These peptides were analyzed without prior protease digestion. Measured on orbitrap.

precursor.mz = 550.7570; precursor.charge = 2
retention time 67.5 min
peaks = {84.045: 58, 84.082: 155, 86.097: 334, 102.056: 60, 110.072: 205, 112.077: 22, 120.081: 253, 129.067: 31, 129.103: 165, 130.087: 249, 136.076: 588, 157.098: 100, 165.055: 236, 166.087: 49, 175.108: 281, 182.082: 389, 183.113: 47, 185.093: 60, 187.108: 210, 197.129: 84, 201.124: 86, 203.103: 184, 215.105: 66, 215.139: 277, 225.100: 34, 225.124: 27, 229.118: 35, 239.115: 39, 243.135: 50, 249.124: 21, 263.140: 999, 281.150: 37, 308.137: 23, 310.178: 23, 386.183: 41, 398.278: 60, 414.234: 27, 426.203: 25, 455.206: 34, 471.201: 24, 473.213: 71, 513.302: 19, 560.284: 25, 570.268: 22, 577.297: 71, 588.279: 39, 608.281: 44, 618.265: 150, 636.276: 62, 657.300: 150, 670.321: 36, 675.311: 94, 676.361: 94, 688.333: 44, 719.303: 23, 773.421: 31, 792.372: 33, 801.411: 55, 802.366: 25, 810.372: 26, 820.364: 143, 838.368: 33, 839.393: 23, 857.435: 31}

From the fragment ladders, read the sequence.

In neutral form, the 2+ precursor at m/z 550.7570 has a mass of 1099.499 Da.

Series: y; read from: C-terminus; start: water plus a proton (19.018):
y1 166.087: +147.069 = F
y2 263.140: +97.053 = P
y3 426.203: +163.063 = Y
From the last y ion up to MH+: 674.30 = residues left unassigned

b series | from N-terminus | start H+ (1.007):
b2 203.103: +202.096 = a gap that fits A + M, or C + V, or T + T (order open)
b? 588.279: +385.176 = residues left unassigned
b? 675.311: +87.032 = S
b? 838.368: +163.057 = Y
What is left from the last b ion to MH+ less water: 244.13 = a gap that fits F + P, or L/I + M (order open)

That gives (202.096 Da)(385.176 Da)SYPF; these steps do not settle the rest.

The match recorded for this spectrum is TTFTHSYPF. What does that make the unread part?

TT accounts for the 202.096 gap (calc. 202.095).
FTH accounts for the 385.176 gap (calc. 385.175).
The whole peptide comes to 1099.497 Da, against 1099.499 measured.

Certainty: secure
Fragment annotation:
m/z 110.072: Imm-H
m/z 120.081: Imm-F
m/z 136.076: Imm-Y
m/z 166.087: y1
m/z 175.108: a2
m/z 185.093: b2-18
m/z 203.103: b2
m/z 225.100: int(HS)
m/z 239.115: int(TH)
m/z 249.124: int(TF)
m/z 263.140: y2
m/z 386.183: int(FTH)
m/z 426.203: y3
m/z 473.213: int(FTHS)
m/z 560.284: a5
m/z 570.268: b5-18
m/z 588.279: b5
m/z 657.300: b6-18
m/z 675.311: b6
m/z 820.364: b7-18
m/z 838.368: b7